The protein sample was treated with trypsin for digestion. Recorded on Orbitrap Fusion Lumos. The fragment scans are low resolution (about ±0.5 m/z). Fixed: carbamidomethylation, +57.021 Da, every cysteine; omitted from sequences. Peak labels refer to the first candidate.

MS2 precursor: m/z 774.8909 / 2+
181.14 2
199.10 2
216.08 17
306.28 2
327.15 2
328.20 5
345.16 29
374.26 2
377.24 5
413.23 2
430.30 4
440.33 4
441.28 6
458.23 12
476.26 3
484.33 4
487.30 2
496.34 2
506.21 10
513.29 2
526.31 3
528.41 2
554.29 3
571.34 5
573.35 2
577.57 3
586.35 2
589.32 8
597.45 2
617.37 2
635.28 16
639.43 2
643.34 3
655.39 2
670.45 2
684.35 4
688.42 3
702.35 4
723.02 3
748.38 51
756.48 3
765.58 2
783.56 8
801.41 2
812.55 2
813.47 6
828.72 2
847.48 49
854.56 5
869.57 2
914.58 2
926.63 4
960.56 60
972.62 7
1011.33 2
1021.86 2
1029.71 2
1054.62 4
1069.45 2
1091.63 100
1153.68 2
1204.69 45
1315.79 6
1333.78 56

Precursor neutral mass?
It comes to 1547.767 Da, via (m/z − 1.00728) × 2.

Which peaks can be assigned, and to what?
306.28 = y2, 377.24 = y3, 506.21 = y4, 635.28 = y5, 748.38 = y6, 847.48 = y7, 960.56 = y8, 1091.63 = y9, 1204.69 = y10, 1333.78 = y11, 216.08 = b2, 345.16 = b3, 458.23 = b4, 589.32 = b5, 702.35 = b6, 801.41 = b7, 914.58 = b8, 617.37 = y5-18, 1315.79 = y11-18, 199.10 = b2-17, 327.15 = b3-18, 328.20 = b3-17, 440.33 = b4-18, 441.28 = b4-17, 571.34 = b5-18, 684.35 = b6-18, 783.56 = b7-18, 430.30 = a4

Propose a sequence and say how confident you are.
1. SQEIMLVLEEAMR | confident, 99%